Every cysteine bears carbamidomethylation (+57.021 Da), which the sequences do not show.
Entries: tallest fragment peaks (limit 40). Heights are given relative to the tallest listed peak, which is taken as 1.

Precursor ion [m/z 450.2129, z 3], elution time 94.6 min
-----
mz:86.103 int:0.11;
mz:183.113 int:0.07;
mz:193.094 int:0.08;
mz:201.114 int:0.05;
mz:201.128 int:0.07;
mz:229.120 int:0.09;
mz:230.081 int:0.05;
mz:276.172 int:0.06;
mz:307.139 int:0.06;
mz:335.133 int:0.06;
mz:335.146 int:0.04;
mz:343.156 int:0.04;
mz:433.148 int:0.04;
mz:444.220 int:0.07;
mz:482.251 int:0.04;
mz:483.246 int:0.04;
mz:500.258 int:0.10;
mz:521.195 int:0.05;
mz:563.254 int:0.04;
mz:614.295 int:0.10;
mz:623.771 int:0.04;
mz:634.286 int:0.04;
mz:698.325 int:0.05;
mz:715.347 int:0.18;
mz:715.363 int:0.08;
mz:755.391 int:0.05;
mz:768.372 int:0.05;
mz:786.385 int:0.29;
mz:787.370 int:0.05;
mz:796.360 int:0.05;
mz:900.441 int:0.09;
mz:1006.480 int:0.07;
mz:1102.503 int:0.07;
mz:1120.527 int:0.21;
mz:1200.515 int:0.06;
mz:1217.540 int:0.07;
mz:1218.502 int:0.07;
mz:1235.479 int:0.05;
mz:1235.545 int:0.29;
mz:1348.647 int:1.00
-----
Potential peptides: unknown

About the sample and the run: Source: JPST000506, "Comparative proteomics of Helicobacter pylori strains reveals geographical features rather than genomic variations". Enzyme: trypsin.